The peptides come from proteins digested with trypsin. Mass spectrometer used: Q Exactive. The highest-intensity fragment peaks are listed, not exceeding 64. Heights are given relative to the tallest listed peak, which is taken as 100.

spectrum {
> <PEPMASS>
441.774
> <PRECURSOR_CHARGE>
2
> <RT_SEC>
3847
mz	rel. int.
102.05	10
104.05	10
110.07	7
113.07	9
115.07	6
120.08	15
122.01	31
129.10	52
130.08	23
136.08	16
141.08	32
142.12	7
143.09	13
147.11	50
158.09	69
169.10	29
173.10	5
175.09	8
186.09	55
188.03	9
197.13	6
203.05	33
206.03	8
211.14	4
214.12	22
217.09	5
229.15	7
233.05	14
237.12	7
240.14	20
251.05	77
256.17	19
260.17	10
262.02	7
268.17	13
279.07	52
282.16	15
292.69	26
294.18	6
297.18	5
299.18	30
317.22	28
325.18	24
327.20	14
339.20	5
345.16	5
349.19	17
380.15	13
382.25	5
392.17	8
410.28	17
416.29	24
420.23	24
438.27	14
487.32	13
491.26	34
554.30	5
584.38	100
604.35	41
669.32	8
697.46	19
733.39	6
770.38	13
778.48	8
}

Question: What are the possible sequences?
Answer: NALPAVGLK, firm

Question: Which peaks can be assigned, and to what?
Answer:
mz,ion
584.38,y6
158.09,a2
186.09,b2
129.10,y1-H2O
147.11,y1
317.22,y3
292.69,y6++
416.29,y4
325.18,int PAVG
697.46,y7
438.27,int PAVGL
268.17,int PAV
487.32,y5
Probable second peptide in the scan: C[+45.9877]ELAAAMK, charge 2, m/z 441.70; its peaks: y3 349.19, y4 420.23, y5 491.26, y6 604.35, y7 733.39